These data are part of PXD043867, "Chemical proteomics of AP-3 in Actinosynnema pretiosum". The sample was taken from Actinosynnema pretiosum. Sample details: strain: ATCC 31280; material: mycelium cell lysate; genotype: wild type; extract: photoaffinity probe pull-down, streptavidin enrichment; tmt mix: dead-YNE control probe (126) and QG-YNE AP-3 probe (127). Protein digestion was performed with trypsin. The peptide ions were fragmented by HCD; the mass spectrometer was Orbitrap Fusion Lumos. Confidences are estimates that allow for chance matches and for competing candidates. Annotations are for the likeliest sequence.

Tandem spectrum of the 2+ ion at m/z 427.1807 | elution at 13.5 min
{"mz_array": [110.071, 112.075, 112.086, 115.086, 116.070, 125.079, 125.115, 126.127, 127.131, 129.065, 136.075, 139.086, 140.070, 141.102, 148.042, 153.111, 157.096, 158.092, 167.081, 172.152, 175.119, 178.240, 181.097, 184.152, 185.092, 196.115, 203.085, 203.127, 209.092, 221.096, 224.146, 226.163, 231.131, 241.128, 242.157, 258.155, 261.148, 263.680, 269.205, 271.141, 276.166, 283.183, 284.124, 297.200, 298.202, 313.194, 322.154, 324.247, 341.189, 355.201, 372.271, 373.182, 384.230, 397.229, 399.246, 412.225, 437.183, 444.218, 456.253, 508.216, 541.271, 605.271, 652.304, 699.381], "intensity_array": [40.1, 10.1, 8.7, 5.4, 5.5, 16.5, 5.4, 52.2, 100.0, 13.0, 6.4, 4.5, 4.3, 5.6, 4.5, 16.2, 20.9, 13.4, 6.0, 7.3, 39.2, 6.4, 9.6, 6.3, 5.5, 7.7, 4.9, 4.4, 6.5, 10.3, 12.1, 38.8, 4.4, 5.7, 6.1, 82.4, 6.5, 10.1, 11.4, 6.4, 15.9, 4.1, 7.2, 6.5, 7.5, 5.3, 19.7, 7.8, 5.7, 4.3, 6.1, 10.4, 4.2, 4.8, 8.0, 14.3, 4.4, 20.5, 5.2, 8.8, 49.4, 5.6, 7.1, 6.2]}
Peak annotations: y1 = 175.119, y2 = 322.154, y3 = 437.183, y4 = 508.216, y5 = 605.271, y1-NH3 = 158.092, y2-CH4SO = 258.155, y3-CH4SO = 373.182, y4-CH4SO = 444.218, y5-CH4SO = 541.271, b2-CH4SO = 185.092, a2 = 221.096, imm. R-NH3 = 112.086
Match: M[Oxidation]TPADM[Oxidation]R [90%]
Modified residues: oxidation on M1 and oxidation on M6
Molecular formula: C32H56N10O13S2
Mass error: -0.1 ppm
Explained intensity: 32%
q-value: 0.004
From protein: Amidohydrolase family protein (KCV87_20860, A0AA45L359)
Residues: 96-102
Taxon: Actinosynnema pretiosum
Neutral mass: 852.347 Da
Order not shown by the fragments: M1-T2